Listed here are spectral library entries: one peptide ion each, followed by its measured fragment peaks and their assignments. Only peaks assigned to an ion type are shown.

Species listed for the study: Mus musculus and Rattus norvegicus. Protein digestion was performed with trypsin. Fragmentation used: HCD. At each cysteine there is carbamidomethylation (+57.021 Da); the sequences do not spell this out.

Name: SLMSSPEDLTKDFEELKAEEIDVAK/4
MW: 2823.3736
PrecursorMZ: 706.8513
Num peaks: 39
102.055 4 imm(E)
104.053 20 imm(M)
120.081 18 imm(F)
129.102 26 y1-H2O
130.086 5 y1-NH3
147.113 12 y1
173.128 100 a2
191.084 5 internal-MS-CO
200.139 4 y2-H2O
201.069 3 internal-MS-H2O
201.123 34 b2
218.149 9 y2
219.079 5 internal-MS
227.103 3 internal-PE
229.118 3 internal-DL
317.218 9 y3
342.129 5 internal-PED
455.206 3 internal-PEDL
501.777 4 y9++
558.317 4 y10++
698.365 3 y18+++
760.894 3 y13++
761.393 4 y13++ isotope
773.722 35 y20+++
802.733 12 y21+++
831.748 12 y22+++
874.449 18 y8
875.434 18 y23+++
875.757 17 y23+++ isotope
882.454 6 y15++
932.968 7 y16++
984.527 5 y9-H2O
1002.530 7 y9
1047.030 5 y18++
1097.614 3 y10-H2O
1111.555 4 y19++
1160.086 10 y20++
1203.604 3 y21++
1247.106 3 y22++
Confidence in the match: confident

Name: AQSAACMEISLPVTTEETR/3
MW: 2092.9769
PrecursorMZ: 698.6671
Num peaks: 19
101.071 10 imm(Q)
102.055 8 imm(E)
104.053 8 imm(M)
175.118 26 y1
183.076 6 b2-NH3
200.103 17 b2
230.113 11 internal-SAA
276.167 10 y2
421.120 7 internal-CME
466.738 17 y8++
534.251 6 y4
635.301 11 y5
736.345 35 y6
835.411 14 y7
849.315 7 b8
932.467 100 y8
1031.434 7 b10-H2O
1045.547 8 y9
1132.579 13 y10
Confidence in the match: confident

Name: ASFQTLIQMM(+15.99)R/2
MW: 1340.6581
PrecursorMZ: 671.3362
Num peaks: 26
101.071 32 imm(Q)
104.053 6 imm(M)
120.081 100 imm(F)
131.081 6 a2
159.076 8 b2
175.119 59 y1
207.113 6 internal-SF-CO
212.104 7 internal-QT-H2O
215.140 8 internal-TL
230.114 6 internal-QT
235.109 7 internal-SF
276.133 24 internal-FQ
288.134 17 b3-H2O
389.192 6 y3-CH4SO
453.194 14 y3
509.764 8 y8-H2O++
517.253 24 y4-CH4SO
581.252 36 y4
630.337 33 y5-CH4SO
694.334 38 y5
743.422 26 y6-CH4SO
807.417 27 y6
844.471 41 y7-CH4SO
908.467 39 y7
972.535 14 y8-CH4SO
1019.506 9 y8-NH3
Confidence in the match: probable